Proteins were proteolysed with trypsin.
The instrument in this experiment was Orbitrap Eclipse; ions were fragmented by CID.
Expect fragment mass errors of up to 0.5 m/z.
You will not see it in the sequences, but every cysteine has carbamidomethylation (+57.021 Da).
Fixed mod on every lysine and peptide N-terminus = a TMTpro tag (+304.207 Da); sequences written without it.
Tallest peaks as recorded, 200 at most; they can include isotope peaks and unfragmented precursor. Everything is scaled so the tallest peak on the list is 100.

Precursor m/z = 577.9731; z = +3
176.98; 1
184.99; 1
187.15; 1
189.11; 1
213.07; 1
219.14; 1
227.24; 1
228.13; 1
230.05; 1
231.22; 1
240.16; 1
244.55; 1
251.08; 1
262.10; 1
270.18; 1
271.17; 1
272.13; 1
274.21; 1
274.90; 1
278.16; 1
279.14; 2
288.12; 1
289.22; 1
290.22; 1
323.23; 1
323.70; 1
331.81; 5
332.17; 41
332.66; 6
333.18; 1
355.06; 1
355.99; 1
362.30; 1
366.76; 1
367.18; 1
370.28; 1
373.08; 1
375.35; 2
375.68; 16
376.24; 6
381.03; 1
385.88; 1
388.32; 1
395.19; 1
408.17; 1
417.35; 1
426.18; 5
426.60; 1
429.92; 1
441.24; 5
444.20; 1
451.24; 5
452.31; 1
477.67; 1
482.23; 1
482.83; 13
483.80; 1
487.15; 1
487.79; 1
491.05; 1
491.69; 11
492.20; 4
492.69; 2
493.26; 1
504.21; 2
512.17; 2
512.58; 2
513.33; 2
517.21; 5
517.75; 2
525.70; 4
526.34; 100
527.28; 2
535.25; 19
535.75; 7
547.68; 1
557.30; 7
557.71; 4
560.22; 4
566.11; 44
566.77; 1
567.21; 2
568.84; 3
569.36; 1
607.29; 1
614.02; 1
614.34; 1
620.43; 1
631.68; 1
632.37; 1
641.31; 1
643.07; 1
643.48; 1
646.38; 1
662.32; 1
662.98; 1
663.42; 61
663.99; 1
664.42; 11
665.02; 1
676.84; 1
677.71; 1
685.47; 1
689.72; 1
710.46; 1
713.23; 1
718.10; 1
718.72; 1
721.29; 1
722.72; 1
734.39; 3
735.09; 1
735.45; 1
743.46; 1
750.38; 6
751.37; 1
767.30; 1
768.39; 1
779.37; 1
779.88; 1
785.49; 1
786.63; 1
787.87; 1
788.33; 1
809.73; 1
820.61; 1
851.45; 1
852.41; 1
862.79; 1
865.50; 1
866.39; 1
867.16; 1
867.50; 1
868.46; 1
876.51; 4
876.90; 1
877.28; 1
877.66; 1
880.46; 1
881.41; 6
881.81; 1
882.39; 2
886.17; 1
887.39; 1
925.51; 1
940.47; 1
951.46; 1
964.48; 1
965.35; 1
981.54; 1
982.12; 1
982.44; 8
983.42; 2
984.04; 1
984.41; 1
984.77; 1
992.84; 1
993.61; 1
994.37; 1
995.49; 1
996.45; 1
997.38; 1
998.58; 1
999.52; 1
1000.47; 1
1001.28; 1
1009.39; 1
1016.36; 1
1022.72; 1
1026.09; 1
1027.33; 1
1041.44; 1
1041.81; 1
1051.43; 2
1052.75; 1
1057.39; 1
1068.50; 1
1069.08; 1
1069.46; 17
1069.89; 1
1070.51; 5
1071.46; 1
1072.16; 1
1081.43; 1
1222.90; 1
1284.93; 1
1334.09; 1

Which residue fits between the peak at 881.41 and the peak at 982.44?
A gap of 101.03 fits threonine (T), residue mass 101.05.

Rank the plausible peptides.
* AEDGGFTSPDK: 0.99

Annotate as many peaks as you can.
332.17 y3²⁺ | 375.68 y4²⁺ | 376.24 b1 | 426.18 y5²⁺ | 441.24 b6²⁺ | 451.24 y1 | 452.31 y1 M+1 | 482.83 b7-H2O²⁺ | 491.69 b7²⁺ | 526.34 b8-H2O²⁺ | 535.25 b8²⁺ | 566.11 y2 | 663.42 y3 | 734.39 b5 | 750.38 y4 | 751.37 y4 M+1 | 881.41 b6 | 982.44 b7 | 983.42 b7 M+1 | 1069.46 b8

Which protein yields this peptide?
Nucleoside ABC transporter, periplasmic nucleoside-binding protein (KY5_5018, A0A291QET9), residues 207 to 217.